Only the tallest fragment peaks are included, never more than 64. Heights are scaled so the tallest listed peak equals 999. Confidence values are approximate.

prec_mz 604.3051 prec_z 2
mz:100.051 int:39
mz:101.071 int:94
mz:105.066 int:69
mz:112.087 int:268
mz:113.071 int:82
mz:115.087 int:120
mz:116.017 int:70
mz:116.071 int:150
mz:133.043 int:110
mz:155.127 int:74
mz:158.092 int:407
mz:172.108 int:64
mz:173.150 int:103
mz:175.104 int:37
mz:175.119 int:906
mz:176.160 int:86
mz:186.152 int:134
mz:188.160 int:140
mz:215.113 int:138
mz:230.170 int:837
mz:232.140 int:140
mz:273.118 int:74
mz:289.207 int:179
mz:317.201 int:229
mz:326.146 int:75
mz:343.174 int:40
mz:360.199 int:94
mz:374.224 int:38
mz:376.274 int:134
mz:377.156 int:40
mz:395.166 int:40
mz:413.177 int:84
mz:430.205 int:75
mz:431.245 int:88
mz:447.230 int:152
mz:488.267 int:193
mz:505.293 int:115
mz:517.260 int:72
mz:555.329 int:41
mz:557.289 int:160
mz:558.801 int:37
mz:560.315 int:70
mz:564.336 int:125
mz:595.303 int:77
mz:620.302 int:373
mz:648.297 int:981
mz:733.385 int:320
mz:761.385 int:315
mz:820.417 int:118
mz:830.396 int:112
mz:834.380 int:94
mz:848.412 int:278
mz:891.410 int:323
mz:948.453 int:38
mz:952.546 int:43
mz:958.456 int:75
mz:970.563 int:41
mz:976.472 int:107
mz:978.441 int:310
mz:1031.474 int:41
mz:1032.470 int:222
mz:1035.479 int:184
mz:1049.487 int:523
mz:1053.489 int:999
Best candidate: [+229.1629]-SGGGC[+57.0215]ISQGR
Conf.: very strong
Runners-up: none
Mods: a TMT 6/10/11-plex tag on the N-terminus and carbamidomethylation on C5
Elemental formula: C44[13C]4H83N16[15N]O17S
Monoisotopic mass: 1206.5978 Da
Precursor mass error: -1.8 ppm
Explained intensity: 62%
Protein: Ketosamine-3-kinase (FN3KRP, Q9HA64)
Location: 20-29
Organism: Homo sapiens
Precursor neutral mass: 1206.596 Da
Order not shown by the fragments: none
Ions assigned:
101.07,immonium Q
112.09,immonium R-NH3
133.04,immonium C(cam)
158.09,y1-NH3
175.12,y1
215.11,y2-NH3
230.17,whole tag
232.14,y2
273.12,int SQG
289.21,a1
317.20,b1
343.17,y3-NH3
360.20,y3
374.22,b2
430.21,y4-NH3
431.25,b3
447.23,y4
488.27,b4
560.32,y5
595.30,precursor-H2O++
620.30,a5
648.30,b5
733.39,a6
761.39,b6
820.42,a7
830.40,b7-H2O
834.38,y8
848.41,b7
891.41,y9
958.46,b8-H2O
976.47,b8

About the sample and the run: Taxonomy: Homo sapiens. Experimental condition: material: lysate mix of HEK293, K-562, HepG2 cells and placenta; method: kinobeads pull-down, TMT labelled. Proteolytic enzyme: trypsin.